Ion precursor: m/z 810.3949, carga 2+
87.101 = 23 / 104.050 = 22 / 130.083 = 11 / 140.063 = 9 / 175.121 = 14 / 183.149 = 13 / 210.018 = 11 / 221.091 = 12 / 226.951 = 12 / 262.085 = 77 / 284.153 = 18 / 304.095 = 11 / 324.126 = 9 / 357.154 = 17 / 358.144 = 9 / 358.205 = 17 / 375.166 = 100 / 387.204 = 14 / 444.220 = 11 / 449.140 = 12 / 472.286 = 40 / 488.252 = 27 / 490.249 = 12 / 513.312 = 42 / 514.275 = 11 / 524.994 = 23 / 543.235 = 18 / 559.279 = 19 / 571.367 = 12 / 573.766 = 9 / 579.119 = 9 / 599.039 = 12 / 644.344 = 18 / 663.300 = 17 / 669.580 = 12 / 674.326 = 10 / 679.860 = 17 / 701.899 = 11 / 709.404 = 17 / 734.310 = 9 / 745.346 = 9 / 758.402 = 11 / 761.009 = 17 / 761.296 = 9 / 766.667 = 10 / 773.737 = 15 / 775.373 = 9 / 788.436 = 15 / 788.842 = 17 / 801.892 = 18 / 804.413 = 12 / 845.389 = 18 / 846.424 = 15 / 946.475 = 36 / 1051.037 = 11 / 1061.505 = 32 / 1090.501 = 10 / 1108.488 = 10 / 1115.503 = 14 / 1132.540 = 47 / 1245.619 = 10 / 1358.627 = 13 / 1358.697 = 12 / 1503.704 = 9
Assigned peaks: 175.121 y1+ +R; 513.312 y5+; 644.344 y6+ +M; 758.402 y7+ +N; 946.475 y9+ +TS; 1061.505 y10+ +N(+0.98); 1132.540 y11+ +A; 1245.619 y12+ +I; 1358.697 y13+ +L; 679.860 y13++; 262.085 b2+ +TC(+57.02); 375.166 b3+ +L; 488.252 b4+ +I; 674.326 b6+ +AN(+0.98); 775.373 b7+ +T; 1115.503 y11-NH3+; 357.154 b3-H2O+; 801.892 precursor-NH3++; 387.204 C(+57.02)LI internal; 104.050 immonium M
Proposed sequence: TC(+57.02)LIAN(+0.98)TSNMPVAAR
Match probability: 0.99
Modified residues: carbamidomethylation on C2 and deamidation on N6
Formula: C66H114N20O23S2
Theoretical neutral mass: 1618.7807 Da
Precursor mass error: -3.4 ppm
Intensity explained: 48%
Backbone bonds with an ion: 10 of 14
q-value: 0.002
Species: Haloferax mediterranei
Stretches of unproven order: T1-C2, P11-A14

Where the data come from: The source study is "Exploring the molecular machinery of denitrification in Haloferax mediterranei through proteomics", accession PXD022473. Sample organism: Haloferax mediterranei ATCC 33500. Experimental condition: strain: R-4 (ATCC 33500); material: membrane fraction (detergent micelles); genotype: wild type; treatment: anaerobic with 50 mM nitrate (denitrifying); time: 6 days anaerobic incubation; medium: 20% salt water with 0.5% yeast extract; extract: Triton X-100 solubilised membrane proteins; method: reversed-phase peptide LC, positive ESI QTOF, Auto MS/MS. Protein digestion was performed with trypsin. Note that fragmentation was by CID.